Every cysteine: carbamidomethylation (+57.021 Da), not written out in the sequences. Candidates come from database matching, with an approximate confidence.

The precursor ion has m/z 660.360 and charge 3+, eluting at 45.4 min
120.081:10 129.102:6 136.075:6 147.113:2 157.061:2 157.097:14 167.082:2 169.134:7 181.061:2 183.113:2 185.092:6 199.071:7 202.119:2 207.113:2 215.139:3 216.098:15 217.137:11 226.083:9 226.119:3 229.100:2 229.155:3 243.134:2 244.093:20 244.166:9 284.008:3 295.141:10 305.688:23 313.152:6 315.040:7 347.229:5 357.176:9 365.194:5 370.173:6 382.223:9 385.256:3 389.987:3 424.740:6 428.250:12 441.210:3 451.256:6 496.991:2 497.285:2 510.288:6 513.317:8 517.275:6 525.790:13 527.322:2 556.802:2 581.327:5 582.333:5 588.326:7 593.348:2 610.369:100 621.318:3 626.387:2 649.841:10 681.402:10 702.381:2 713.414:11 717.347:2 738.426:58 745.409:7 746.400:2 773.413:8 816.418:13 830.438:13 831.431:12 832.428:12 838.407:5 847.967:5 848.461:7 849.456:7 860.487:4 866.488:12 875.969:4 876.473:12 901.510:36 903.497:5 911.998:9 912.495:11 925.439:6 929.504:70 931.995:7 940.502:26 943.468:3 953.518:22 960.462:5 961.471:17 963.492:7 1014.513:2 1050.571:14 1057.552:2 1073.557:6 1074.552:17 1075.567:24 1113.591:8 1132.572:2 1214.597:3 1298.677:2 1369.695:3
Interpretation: VGAGFRPMLPSQGAPQRPL
Confidence: 0.99
PTMs: none; Theoretical neutral mass: 1978.0571 Da; Explained intensity: 64%; Bonds covered: 15 of 18; From protein: Transcription factor 19 (TCF19, Q9Y242); Observed mass: 1978.058 Da; Order not shown by the fragments: F5-R6, P7-M8, P18-L19
Interpreted peaks: 120.081 [immonium F] | 129.102 [a2] | 157.097 [b2] | 167.082 [int(PS-H2O)] | 185.092 [int(PS)] | 216.098 [int(SQ)] | 226.119 [int(PQ)] | 229.100 [int(PM)] | 229.155 [y2] | 295.141 [int(PSQ-H2O)] | 305.688 [y5++] | 313.152 [int(PSQ)] | 370.173 [int(PSQG)] | 382.223 [int(PQR)] | 385.256 [y3] | 441.210 [int(PSQGA)] | 513.317 [y4] | 517.275 [y10-NH3++] | 525.790 [y10++] | 582.333 [y11++] | 588.326 [b6] | 593.348 [y5-NH3] | 610.369 [y5] | 649.841 [b13++] | 681.402 [y6] | 738.426 [y7] | 816.418 [b8] | 847.967 [y15++] | 848.461 [y15++ M+1] | 849.456 [y8-NH3] | 866.488 [y8] | 875.969 [b17++] | 876.473 [y16++] | 901.510 [a9] | 911.998 [y17++] | 912.495 [y17++ M+1] | 929.504 [b9] | 931.995 [y18-NH3++] | 940.502 [y18++] | 953.518 [y9] | 1050.571 [y10] | 1113.591 [b11] | 1298.677 [b13] | 1369.695 [b14]

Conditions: Sample: Homo sapiens. MS2 fragmentation method: HCD.